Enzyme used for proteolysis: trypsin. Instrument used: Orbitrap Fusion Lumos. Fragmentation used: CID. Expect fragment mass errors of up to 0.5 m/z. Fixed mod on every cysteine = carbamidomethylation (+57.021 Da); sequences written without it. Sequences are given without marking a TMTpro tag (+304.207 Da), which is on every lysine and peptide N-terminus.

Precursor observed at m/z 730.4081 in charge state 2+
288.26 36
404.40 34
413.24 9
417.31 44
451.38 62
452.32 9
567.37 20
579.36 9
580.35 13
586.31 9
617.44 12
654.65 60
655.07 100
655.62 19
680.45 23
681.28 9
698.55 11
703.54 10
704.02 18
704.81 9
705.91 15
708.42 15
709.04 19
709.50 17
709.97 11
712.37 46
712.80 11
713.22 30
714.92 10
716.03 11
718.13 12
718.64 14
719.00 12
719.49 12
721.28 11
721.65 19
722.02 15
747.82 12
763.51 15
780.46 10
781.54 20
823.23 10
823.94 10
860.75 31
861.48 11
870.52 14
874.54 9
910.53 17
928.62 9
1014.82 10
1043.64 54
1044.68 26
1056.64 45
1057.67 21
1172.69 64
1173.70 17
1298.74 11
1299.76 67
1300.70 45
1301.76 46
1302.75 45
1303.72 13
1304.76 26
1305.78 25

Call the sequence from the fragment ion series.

Precursor m/z 730.4081, charge 2+, neutral mass 1458.802 Da.

The y series is read from the C-terminus and starts from water plus a proton (19.018):
y2 288.26: +269.24 = a gap that may be L/I + R (this step gives no order)
y3 417.31: +129.05 = E
y ion 780.46: +363.15 = a gap (residues unknown)
y ion 1056.64: +276.18 = a gap that may be E + F, or E + M(+15.99), or L/I + Y (this step gives no order)
Delta (MH+ - last y): 403.17 = V with the terminal +304.21

b ions in order from the N-terminus, measured from a proton (1.007):
b1 404.40: +403.39 = V with the terminal +304.21
b2 567.37: +162.97 = Y
b3 680.45: +113.08 = L/I
b4 781.54: +101.09 = T
b5 928.62: +147.08 = F
b6 1043.64: +115.02 = D
b7 1172.69: +129.05 = E
From the last b ion up to MH+ less water: 269.11 = a gap that may be L/I + R (this step gives no order)

Result: VYLTFDE<269.24>, incomplete where a mass is shown. I and L are not distinguished.

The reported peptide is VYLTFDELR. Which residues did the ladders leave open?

269.24 = LR (calculated 269.185)
Calculated mass 1458.804 Da; observed 1458.802 Da.

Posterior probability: 99%
Fragment matches: 288.26 y2, 404.40 b1, 417.31 y3, 567.37 b2, 680.45 b3, 681.28 b3 M+1, 721.65 precursor-18(2+), 763.51 b4-18, 780.46 y6, 781.54 b4, 910.53 b5-18, 928.62 b5, 1043.64 b6, 1044.68 b6 M+1, 1056.64 y8, 1057.67 y8 M+1, 1172.69 b7, 1173.70 b7 M+1